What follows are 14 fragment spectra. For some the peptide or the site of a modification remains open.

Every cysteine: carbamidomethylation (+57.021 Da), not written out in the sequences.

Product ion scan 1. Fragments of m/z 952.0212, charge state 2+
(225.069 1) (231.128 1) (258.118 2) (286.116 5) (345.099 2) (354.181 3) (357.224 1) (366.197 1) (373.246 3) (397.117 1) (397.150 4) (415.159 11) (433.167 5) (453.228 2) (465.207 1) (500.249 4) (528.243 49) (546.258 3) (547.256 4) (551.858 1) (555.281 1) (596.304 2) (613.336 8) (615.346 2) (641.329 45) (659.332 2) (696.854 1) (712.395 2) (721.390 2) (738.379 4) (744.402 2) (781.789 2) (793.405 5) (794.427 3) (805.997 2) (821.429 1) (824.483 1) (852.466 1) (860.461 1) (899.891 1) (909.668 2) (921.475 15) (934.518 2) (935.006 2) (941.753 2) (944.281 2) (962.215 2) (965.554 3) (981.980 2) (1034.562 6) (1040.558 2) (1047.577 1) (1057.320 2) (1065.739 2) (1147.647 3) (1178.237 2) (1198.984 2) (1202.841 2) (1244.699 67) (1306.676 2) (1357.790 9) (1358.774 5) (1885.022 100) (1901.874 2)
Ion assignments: 286.12 is b2-H2O, 415.16 is b3-H2O, 433.17 is b3, 528.24 is b4-H2O, 546.26 is b4, 641.33 is b5-H2O, 659.33 is b5, 738.38 is b6-H2O, 793.41 is y6, 921.48 is y7, 1034.56 is y8, 1147.65 is y9, 1244.70 is y10, 1357.79 is y11
Sequence: W[Oxidation]TELLPLIQQYEVVR
Probability correct: 0.75
Other possibilities: none found

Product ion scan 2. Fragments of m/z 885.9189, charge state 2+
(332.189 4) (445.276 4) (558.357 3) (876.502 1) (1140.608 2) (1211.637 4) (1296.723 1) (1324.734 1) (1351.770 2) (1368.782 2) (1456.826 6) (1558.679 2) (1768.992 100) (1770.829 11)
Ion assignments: 1558.68 is y13, 1770.83 is precursor
Sequence: VLQLTSWDEDAWASK, carrying a sodium ion in place of a proton (+21.982 Da) at an undetermined site
Probability correct: 0.40
Other possibilities: none found

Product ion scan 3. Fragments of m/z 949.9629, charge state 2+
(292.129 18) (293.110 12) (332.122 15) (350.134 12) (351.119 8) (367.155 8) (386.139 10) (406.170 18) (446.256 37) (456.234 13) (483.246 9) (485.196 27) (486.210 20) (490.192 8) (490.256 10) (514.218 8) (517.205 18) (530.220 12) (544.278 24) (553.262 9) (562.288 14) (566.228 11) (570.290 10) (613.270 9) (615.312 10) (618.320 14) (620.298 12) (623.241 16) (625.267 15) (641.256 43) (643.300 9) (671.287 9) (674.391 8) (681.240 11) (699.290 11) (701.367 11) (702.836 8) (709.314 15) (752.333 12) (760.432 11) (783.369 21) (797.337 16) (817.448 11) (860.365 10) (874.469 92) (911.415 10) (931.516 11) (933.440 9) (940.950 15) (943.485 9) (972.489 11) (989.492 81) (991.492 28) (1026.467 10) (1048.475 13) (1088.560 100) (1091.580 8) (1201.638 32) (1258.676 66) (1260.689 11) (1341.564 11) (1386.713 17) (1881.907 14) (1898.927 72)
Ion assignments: 292.13 is internal YQ, 293.11 is b2, 332.12 is b3-H2O, 350.13 is b3, 406.17 is internal GYQG, 446.26 is y4, 623.24 is b5-H2O, 641.26 is b5, 681.24 is b6-NH3, 760.43 is y7, 817.45 is y8, 874.47 is y9, 940.95 is precursor-H2O²⁺, 989.49 is y10, 1088.56 is y11, 1201.64 is y12, 1258.68 is y13, 1386.71 is y14
Sequence: YEGYQGLVDGGSNIVEAK
Probability correct: 0.99
Other possibilities: none found
PTMs: none | Elemental formula: C83H127N21O30 | Backbone bonds with an ion: 11 of 17 | Source protein: ATP-dependent 6-phosphofructokinase, platelet type (Pfkp, Q9WUA3) | Protein's organism: Mus musculus

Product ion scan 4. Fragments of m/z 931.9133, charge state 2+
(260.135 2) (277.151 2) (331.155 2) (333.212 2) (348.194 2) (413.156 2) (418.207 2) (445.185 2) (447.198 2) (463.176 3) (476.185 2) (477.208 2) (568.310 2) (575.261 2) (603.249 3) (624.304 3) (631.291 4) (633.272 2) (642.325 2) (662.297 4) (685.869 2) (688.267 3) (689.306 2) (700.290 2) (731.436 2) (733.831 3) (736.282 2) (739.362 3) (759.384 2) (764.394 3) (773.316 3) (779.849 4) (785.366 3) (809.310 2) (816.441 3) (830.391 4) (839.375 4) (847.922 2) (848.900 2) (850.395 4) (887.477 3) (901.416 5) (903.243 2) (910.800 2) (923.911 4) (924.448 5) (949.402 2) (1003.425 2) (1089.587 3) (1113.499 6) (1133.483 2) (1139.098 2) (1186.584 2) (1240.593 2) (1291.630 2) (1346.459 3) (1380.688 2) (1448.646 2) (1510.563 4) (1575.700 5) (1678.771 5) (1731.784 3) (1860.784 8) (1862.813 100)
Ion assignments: 260.14 is a2, 333.21 is y3, 575.26 is a4, 603.25 is b4, 779.85 is y14-NH3²⁺, 1113.50 is y11, 1575.70 is y14, 1862.81 is precursor
Sequence: WTEWFDVDSPTSGSVK with a sodium ion in place of a proton (+21.982 Da); the site is not settled
Probability correct: 0.40
Other possibilities: none found

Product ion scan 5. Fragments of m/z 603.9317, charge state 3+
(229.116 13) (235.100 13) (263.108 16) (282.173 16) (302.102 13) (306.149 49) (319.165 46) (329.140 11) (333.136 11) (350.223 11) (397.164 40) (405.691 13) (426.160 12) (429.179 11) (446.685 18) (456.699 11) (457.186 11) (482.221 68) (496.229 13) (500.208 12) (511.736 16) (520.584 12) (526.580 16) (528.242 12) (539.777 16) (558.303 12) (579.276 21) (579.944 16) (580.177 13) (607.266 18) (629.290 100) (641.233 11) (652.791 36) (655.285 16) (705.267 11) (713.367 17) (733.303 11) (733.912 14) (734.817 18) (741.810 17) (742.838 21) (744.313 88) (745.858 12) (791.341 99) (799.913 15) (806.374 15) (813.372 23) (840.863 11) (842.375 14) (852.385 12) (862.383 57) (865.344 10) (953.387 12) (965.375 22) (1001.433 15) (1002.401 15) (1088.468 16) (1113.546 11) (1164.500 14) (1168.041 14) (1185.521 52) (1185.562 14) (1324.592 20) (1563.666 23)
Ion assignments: 229.12 is b2, 319.17 is y3, 397.16 is internal VCH, 456.70 is y7-H2O²⁺, 457.19 is y7-NH3²⁺, 482.22 is y4, 496.23 is internal VVCH, 607.27 is b5-H2O, 629.29 is y5, 652.79 is y11-H2O²⁺, 733.30 is y12-NH3²⁺, 741.81 is y12²⁺, 744.31 is y6, 791.34 is y13²⁺, 840.86 is y14²⁺, 862.38 is b8-H2O, 1001.43 is y8, 1088.47 is y9, 1185.52 is y10, 1563.67 is y13-H2O
Sequence: EVVCHPSAWDFYN[Deamidated]GK
Probability correct: 0.95
Other possibilities: none found
PTMs: deamidation on N13 | Elemental formula: C82H112N20O25S | Backbone bonds with an ion: 10 of 14 | Source protein: Angiotensin-converting enzyme (Ace, P09470) | Protein's organism: Mus musculus

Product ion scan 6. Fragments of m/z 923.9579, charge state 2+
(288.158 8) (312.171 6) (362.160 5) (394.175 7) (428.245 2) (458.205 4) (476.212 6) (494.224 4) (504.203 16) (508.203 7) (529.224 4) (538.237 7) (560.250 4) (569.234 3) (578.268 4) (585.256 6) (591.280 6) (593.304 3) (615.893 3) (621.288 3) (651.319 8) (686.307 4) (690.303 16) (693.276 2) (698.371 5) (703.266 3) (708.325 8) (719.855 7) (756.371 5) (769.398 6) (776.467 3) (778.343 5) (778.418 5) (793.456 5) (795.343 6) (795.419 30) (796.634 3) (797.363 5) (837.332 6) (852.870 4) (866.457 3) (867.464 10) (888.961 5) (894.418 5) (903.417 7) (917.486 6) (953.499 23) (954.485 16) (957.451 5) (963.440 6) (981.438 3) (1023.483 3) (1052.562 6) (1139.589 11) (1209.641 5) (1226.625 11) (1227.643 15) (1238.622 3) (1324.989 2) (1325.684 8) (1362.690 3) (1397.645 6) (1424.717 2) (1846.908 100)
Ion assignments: 504.20 is b5-H2O, 621.29 is b6, 690.30 is b7-H2O, 698.37 is y5, 708.33 is b7, 778.42 is y14-H2O²⁺, 795.34 is b8, 795.42 is y6, 866.46 is y7, 894.42 is b9, 953.50 is y8, 963.44 is b10-H2O, 981.44 is b10, 1052.56 is y9, 1139.59 is y10, 1226.63 is y11, 1325.68 is y12, 1846.91 is precursor
Sequence: AN[Deamidated]SFTVSSVSAPSWLHR
Probability correct: 0.90
Other possibilities: none found
PTMs: deamidation on N2 | Elemental formula: C82H123N23O26 | Backbone bonds with an ion: 8 of 16 | Source protein: Vigilin (Hdlbp, Q8VDJ3) | Protein's organism: Mus musculus

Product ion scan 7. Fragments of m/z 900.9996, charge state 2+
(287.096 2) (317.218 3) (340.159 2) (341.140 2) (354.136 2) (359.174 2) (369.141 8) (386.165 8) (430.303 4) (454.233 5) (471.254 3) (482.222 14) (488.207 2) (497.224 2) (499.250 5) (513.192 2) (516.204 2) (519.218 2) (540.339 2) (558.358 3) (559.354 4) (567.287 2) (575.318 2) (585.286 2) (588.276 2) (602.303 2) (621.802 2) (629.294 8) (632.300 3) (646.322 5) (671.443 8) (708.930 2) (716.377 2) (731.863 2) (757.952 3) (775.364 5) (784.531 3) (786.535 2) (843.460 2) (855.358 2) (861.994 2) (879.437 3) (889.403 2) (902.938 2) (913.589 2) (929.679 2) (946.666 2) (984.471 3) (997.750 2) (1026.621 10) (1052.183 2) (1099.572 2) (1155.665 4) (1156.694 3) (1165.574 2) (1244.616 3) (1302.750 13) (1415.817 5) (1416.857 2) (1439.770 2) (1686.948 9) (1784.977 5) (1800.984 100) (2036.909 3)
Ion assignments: 287.10 is b3, 317.22 is y3, 369.14 is b4-NH3, 386.17 is b4, 430.30 is y4, 471.25 is a5, 482.22 is b5-NH3, 499.25 is b5, 519.22 is internal FENQ, 558.36 is y5, 629.29 is b6-NH3, 646.32 is b6, 671.44 is y6, 757.95 is y13²⁺, 775.36 is b7, 784.53 is y7, 889.40 is b8, 1026.62 is y9, 1155.67 is y10, 1302.75 is y11, 1415.82 is y12, 1686.95 is y15, 1800.98 is precursor
Sequence: NN[Deamidated]GVLFENQLLQIGLK
Probability correct: 0.98
Other possibilities: none found
PTMs: deamidation on N2 | Elemental formula: C81H133N21O25 | Backbone bonds with an ion: 12 of 15 | Source protein: AP-2 complex subunit alpha-2 (Ap2a2, P17427) | Protein's organism: Mus musculus

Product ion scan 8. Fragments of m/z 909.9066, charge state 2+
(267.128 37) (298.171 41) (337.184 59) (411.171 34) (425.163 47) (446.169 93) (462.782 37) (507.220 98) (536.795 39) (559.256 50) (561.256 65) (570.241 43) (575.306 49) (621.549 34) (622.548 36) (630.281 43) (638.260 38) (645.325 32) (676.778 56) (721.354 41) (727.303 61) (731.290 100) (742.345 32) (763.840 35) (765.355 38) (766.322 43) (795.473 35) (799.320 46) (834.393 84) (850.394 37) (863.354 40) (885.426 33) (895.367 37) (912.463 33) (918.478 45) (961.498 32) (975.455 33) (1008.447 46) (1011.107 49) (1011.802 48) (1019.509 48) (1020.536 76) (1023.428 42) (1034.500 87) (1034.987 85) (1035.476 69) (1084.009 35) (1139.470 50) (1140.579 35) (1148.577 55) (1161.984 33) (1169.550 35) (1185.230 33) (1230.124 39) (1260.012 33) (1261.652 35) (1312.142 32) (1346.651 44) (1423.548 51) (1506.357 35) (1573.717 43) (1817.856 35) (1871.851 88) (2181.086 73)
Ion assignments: 507.22 is b4, 638.26 is b5, 766.32 is b6, 895.37 is b7, 1008.45 is b8, 1035.48 is y9-H2O, 1139.47 is b9
Sequence: TQNYMQELMENAVFT
Probability correct: 0.85
Other possibilities: none found
PTMs: none | Elemental formula: C78H119N19O27S2 | Backbone bonds with an ion: 6 of 14 | Source protein: Protein Niban 1 (Niban1, Q3UW53) | Protein's organism: Mus musculus

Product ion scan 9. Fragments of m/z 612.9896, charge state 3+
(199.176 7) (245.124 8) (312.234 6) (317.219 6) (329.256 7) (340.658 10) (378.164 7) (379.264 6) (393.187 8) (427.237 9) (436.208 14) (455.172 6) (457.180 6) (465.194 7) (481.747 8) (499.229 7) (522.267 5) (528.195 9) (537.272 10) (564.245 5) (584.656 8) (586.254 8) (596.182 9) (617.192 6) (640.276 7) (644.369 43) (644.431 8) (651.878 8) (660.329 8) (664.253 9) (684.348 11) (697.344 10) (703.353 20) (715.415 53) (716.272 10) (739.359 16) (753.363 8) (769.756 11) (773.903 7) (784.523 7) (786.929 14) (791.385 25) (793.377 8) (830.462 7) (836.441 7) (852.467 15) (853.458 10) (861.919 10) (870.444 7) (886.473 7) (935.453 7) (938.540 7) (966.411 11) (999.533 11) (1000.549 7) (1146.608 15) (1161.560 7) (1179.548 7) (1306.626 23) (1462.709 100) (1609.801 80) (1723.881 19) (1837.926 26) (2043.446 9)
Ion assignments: 455.17 is internal CFF, 644.37 is y5, 703.35 is y11²⁺, 715.42 is y6, 852.47 is y7, 999.53 is y8, 1146.61 is y9, 1306.63 is y10, 1462.71 is y12, 1609.80 is y13
Sequence: LLFGVCFFHALVQER isolated at M+1
Probability correct: 0.99
Other possibilities: none found
PTMs: only the fixed ones | Elemental formula: C87H130N22O20S | Backbone bonds with an ion: 9 of 14 | Source protein: Dynein axonemal heavy chain 12 (Dnah12, Q3V0Q1) | Protein's organism: Mus musculus

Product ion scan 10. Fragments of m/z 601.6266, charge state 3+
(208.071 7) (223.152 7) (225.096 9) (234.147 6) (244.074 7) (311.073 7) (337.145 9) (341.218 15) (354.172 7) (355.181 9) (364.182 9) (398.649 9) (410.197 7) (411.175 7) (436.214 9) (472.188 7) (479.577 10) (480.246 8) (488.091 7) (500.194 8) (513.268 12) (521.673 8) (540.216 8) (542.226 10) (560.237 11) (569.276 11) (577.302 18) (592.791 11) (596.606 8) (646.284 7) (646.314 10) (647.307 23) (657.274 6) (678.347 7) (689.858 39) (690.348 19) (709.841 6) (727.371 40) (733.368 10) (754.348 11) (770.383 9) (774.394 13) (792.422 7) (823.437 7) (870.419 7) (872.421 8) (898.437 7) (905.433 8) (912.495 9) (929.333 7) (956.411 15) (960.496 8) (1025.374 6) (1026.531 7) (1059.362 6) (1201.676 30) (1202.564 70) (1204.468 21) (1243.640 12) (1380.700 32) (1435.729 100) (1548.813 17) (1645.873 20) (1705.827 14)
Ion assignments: 542.23 is b5-H2O, 560.24 is b5, 569.28 is y15³⁺, 646.31 is y6, 770.38 is b7, 774.39 is y7, 898.44 is b8, 905.43 is y8, 1243.64 is y11, 1380.70 is y12, 1705.83 is y15
Sequence: PGMHHPIQMKPADSEK
Probability correct: 0.80
Other possibilities: none found

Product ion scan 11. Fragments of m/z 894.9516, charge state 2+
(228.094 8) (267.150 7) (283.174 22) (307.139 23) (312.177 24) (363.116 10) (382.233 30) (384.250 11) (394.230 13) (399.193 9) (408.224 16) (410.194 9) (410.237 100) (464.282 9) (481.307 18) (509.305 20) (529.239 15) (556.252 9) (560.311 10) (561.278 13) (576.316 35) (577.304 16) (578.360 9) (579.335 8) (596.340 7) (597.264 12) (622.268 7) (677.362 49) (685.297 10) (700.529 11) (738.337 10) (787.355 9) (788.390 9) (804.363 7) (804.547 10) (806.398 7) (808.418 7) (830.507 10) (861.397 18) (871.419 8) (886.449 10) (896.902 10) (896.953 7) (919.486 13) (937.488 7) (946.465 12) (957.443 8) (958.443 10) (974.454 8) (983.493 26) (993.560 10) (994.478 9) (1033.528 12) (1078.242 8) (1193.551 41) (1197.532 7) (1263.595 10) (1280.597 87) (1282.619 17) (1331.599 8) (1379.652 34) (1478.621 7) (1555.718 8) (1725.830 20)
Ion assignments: 283.17 is a3, 307.14 is y2, 410.24 is b4, 481.31 is a5, 509.31 is b5, 576.32 is y5, 596.34 is b6, 677.36 is y6, 788.39 is y7-H2O, 806.40 is y7, 886.45 is precursor-NH3²⁺, 919.49 is y8, 983.49 is b9, 1033.53 is y9, 1193.55 is y10, 1280.60 is y11, 1379.65 is y12
Sequence: [Delta:H(2)C(2)]-VGQVVSCNLETGLVCK
Probability correct: 0.85
Other possibilities: none found
PTMs: an acetaldehyde adduct on the N-terminus | Backbone bonds with an ion: 9 of 15 | Source protein: Mucin-2 (Muc5b, E9Q5I3) | Protein's organism: Mus musculus

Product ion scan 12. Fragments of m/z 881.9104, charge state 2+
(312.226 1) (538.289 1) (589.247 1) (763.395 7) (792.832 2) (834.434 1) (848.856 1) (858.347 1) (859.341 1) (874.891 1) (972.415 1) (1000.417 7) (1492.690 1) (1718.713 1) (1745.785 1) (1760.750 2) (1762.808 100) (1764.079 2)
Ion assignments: 538.29 is y4, 589.25 is b5-H2O, 763.40 is y7, 834.43 is y8, 858.35 is b8, 1000.42 is b10, 1762.81 is precursor
Sequence: M[Oxidation]APYQGPD[Dehydrated]AAPGALDYK
Probability correct: 0.30
Other possibilities: none found

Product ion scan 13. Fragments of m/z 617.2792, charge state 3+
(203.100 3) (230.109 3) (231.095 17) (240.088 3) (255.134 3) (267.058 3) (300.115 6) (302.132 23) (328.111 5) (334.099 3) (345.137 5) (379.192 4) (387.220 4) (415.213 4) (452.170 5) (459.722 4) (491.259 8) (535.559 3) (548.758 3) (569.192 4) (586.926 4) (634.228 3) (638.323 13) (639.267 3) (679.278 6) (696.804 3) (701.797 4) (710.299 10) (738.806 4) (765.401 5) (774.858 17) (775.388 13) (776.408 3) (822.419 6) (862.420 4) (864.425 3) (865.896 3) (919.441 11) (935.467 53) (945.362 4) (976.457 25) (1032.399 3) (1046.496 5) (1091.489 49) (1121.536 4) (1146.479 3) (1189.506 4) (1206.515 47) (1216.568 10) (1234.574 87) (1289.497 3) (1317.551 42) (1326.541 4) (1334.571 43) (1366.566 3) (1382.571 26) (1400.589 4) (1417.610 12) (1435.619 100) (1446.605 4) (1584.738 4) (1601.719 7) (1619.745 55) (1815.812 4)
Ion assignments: 203.10 is a2, 231.10 is b2, 302.13 is b3, 345.14 is internal TQD, 379.19 is y6-H2O²⁺, 387.22 is a4, 415.21 is b4, 491.26 is y4, 638.32 is y5, 774.86 is y14²⁺, 775.39 is y6, 862.42 is y7, 865.90 is y16-H2O²⁺, 919.44 is y8, 976.46 is y9, 1091.49 is y10, 1189.51 is y11-NH3, 1206.52 is y11, 1317.55 is y12-NH3, 1334.57 is y12, 1417.61 is y13-H2O, 1435.62 is y13, 1446.61 is b14, 1601.72 is y15-H2O, 1619.75 is y15
Sequence: TEAITQDN[Deamidated]GGSHFSWAK
Probability correct: 0.99
Other possibilities: none found
PTMs: deamidation on N8 | Elemental formula: C80H116N22O29 | Backbone bonds with an ion: 13 of 16 | Source protein: Probable D-lactate dehydrogenase, mitochondrial (Ldhd, Q7TNG8) | Protein's organism: Mus musculus

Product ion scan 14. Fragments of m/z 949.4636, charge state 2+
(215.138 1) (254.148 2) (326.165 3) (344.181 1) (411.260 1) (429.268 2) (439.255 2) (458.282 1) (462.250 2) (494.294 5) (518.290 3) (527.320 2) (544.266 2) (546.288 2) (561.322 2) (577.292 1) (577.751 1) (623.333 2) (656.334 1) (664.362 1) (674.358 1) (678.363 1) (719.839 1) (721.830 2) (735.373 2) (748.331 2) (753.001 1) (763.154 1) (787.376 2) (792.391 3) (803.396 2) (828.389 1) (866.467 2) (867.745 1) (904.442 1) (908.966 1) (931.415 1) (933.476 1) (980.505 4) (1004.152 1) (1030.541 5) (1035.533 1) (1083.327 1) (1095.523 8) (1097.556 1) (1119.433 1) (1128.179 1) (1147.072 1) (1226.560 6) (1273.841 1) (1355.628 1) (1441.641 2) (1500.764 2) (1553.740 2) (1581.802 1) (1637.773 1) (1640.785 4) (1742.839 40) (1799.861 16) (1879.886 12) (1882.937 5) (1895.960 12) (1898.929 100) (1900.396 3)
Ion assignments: 215.14 is a2, 326.17 is b3-H2O, 344.18 is b3, 439.26 is b4-H2O, 494.29 is y4, 623.33 is y5, 803.40 is b7, 828.39 is y14²⁺, 980.51 is y8, 1095.52 is y9, 1226.56 is y10, 1441.64 is y12, 1637.77 is y14-H2O
Sequence: LETLSQMDDLEEFLSK
Probability correct: 0.90
Other possibilities: none found
PTMs: none | Elemental formula: C82H132N18O31S | Backbone bonds with an ion: 8 of 15 | Source protein: Inter-alpha-trypsin inhibitor heavy chain H2 (Itih2, Q61703) | Protein's organism: Mus musculus

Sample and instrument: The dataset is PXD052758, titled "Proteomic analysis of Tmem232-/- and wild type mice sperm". Sampled organism(s): Mus musculus. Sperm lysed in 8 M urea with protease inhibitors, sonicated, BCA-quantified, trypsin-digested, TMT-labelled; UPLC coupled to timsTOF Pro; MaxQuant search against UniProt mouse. Proteolysis: trypsin. MS/MS acquired on timsTOF Pro. Fragments with a clear isotope pattern were recalculated as singly charged ions.